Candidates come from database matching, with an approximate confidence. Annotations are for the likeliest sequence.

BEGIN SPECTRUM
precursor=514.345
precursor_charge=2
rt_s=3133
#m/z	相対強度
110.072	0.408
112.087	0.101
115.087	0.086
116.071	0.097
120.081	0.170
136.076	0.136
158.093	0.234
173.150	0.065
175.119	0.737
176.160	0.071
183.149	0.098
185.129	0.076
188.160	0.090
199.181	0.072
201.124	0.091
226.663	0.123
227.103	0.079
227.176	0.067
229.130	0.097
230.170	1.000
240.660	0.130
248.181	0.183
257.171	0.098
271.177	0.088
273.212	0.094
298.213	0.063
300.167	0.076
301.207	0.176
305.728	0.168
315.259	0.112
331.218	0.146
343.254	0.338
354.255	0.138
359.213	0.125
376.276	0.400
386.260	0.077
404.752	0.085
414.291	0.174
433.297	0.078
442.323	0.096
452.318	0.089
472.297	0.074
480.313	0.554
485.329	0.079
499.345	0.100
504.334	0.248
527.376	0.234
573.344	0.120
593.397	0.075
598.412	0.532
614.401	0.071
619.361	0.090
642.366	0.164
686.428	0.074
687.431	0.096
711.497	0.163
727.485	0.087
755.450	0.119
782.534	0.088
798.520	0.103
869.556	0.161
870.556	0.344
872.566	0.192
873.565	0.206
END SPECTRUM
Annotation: y1 +R (175.119), y6 (614.401), y7 +L (727.485), b1 +(tmt)-A (301.207), b2 +L (414.291), b3 +L (527.376), b4 +A (598.412), b5 +I (711.497), b6 +A (782.534), y1-NH3 (158.093), y2-NH3 (229.130), y3-NH3 (300.167), a1 (273.212), internal LLA (298.213), imm R-NH3 (112.087), tag ion (230.170)
Rank 1: (tmt)-ALLAIAAR [99%]
Molecular formula: C44[13C]4H87N12[15N]O11
Calculated mass: 1026.6753 Da
Bonds covered: 7 of 7
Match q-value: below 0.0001
Source protein: Bifunctional pantoate ligase/cytidylate kinase (panC/cmk, Q31P38)
Protein's organism: Synechococcus elongatus
Precursor neutral mass: 1026.675 Da

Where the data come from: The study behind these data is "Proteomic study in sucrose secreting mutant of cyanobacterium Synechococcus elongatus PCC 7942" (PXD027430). Species sampled: Synechococcus elongatus PCC 7942 = FACHB-805. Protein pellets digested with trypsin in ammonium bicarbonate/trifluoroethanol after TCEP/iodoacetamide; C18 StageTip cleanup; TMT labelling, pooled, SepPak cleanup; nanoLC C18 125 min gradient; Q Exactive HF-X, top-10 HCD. Recorded for this sample: strain: PCC 7942. Proteins were proteolysed with trypsin.